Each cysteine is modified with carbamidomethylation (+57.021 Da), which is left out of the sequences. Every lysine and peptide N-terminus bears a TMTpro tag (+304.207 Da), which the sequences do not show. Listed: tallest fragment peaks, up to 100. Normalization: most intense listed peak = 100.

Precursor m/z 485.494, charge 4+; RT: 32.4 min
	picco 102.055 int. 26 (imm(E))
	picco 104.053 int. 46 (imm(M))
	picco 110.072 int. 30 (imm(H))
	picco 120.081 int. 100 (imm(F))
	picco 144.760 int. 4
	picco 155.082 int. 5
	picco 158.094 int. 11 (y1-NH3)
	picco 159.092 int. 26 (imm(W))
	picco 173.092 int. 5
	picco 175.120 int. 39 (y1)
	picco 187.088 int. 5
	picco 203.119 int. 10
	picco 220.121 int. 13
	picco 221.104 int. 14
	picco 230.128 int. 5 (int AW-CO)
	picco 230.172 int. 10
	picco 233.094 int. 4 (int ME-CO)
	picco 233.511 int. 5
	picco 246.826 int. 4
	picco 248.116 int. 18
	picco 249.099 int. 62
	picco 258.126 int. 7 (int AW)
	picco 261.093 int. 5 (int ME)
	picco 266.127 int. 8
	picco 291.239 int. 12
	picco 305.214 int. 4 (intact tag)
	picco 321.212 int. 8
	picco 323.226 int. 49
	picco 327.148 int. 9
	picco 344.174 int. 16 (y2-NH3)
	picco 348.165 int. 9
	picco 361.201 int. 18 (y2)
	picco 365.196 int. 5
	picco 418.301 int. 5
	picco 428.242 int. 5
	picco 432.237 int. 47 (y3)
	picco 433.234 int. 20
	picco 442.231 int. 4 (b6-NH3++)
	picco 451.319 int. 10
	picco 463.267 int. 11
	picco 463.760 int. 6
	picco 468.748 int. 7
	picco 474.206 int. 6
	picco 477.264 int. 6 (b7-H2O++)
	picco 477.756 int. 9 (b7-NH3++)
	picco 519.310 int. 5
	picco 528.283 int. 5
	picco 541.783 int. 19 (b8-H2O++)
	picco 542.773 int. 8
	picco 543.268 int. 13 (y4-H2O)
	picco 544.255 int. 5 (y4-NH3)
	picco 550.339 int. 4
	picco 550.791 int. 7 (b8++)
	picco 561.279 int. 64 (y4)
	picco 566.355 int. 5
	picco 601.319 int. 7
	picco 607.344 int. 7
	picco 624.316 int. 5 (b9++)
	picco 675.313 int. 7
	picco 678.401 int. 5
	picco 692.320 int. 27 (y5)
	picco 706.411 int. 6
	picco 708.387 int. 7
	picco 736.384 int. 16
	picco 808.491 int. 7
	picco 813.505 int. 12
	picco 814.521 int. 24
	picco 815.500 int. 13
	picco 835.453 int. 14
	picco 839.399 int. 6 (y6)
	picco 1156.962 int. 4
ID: QHVGSSAEFMEAWR
Posterior probability: 90%
Modifications: only the fixed ones | Molecular formula: C79[13C]7H128N22[15N]2O25S | Calculated monoisotopic mass: 1937.9379 Da | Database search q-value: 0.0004 | Protein's organism: Mus musculus | Measured neutral mass: 1937.947 Da | Residues whose order the peaks leave open: Q1-E8

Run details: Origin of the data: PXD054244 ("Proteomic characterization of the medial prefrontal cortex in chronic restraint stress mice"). The sample was taken from Mus musculus. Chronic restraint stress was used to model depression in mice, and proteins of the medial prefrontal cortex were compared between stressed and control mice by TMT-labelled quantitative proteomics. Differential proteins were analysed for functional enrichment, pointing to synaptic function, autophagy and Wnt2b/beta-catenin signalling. Protease used: trypsin. Acquired on Orbitrap Fusion Lumos.